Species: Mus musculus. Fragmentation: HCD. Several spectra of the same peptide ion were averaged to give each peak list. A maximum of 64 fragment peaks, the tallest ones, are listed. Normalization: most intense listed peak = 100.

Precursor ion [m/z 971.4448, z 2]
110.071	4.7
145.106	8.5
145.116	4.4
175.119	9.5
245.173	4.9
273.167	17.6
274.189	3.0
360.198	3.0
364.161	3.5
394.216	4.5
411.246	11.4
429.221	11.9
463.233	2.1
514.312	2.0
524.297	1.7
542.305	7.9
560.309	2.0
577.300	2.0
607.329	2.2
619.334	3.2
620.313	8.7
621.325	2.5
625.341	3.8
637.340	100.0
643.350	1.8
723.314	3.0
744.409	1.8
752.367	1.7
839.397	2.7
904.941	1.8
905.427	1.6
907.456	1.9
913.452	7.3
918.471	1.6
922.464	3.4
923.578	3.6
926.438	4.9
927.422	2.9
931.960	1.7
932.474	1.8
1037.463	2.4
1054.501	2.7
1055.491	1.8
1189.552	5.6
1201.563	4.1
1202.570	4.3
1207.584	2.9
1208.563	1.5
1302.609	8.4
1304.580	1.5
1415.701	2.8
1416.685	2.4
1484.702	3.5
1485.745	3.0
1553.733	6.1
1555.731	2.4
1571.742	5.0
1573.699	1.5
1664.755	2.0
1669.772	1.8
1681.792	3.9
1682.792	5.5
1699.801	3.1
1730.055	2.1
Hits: {"[iTRAQ4plex]-QSS[Phospho]LTFQSSDPEHVR": "almost certain, 98%"}
Modified residues: an iTRAQ 4-plex tag on the N-terminus and phosphorylation on S3; Chemical formula: C76[13C]3H125N23[15N]O31P; Intensity explained: 76%; Organism: Mus musculus; Order taken from the database: P11-E12
Assignments:
- 110.071: imm H
- 145.106: intact tag
- 175.119: y(1)
- 245.173: a(1)
- 273.167: b(1)
- 274.189: y(2)
- 360.198: b(2)
- 364.161: PEH internal
- 394.216: y(3)-17
- 411.246: y(3)
- 429.221: b(3)-98
- 463.233: PEHV internal
- 542.305: b(4)-98
- 619.334: y(5)-18
- 620.313: y(5)-17
- 621.325: y(5)-17 M+1
- 637.340: y(5)
- 643.350: b(5)-98
- 723.314: b(5)-18
- 752.367: y(6)
- 839.397: y(7)
- 918.471: b(7)-98
- 922.464: precursor-98(2+)
- 926.438: y(8)
- 1037.463: y(9)-17
- 1054.501: y(9)
- 1055.491: y(9) M+1
- 1201.563: y(10)
- 1202.570: y(10) M+1
- 1207.584: b(10)-98
- 1302.609: y(11)
- 1415.701: y(12)
- 1416.685: y(12) M+1
- 1484.702: y(13)-98
- 1571.742: y(14)-98